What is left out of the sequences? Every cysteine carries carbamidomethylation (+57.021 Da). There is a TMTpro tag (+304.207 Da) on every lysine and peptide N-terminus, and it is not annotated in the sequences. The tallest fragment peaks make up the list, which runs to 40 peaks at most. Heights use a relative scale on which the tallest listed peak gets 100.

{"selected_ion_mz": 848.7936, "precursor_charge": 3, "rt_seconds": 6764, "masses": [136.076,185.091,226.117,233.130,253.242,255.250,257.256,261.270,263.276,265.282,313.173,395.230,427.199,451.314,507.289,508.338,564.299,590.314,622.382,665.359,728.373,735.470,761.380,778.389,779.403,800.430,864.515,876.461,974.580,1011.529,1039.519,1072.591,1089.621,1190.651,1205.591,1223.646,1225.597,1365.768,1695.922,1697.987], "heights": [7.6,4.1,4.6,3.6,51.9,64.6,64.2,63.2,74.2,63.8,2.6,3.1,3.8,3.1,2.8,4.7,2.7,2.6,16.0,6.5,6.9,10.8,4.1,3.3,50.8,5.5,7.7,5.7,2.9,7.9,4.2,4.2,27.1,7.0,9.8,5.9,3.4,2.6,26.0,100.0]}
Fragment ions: y1 451.31, y2 508.34, y3 622.38, y4 735.47, y5 864.52, y7 1089.62, y8 1190.65, b2 507.29, b4 665.36, b5 779.40, b6 876.46, b7 1039.52, y7-NH3 1072.59, b5-H2O 761.38, a7 1011.53, Y immonium 136.08
Peptide call: MAGTNPYTTITPQEINGK [secure, 99%]
Calculated monoisotopic mass: 2543.3551 Da; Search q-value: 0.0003; Precursor neutral mass: 2543.359 Da; Peptide ends: one end was not made by the enzyme; Residues whose order the peaks leave open: M1-A2, G3-T4, T8-I10, P12-Q13

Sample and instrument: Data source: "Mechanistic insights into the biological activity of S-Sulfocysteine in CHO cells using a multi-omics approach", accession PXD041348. Species sampled: Cricetulus griseus. The study examines how S-sulfocysteine, a cysteine derivative used in feeds, is taken up and metabolized by antibody-producing CHO-K1 GS cells during a fed-batch process. Cells fed cysteine or S-sulfocysteine were sampled over culture days for metabolomics and TMT-based proteomics. These runs are high-pH fractions of one TMT-multiplexed day-10 proteome sample. Sample details: run type: fraction series; strain: CHO-K1 GS; material: cells; extract: tryptic peptides, high pH reversed-phase fraction; fraction: fraction 3. The digestion used trypsin. MS used: timsTOF Pro.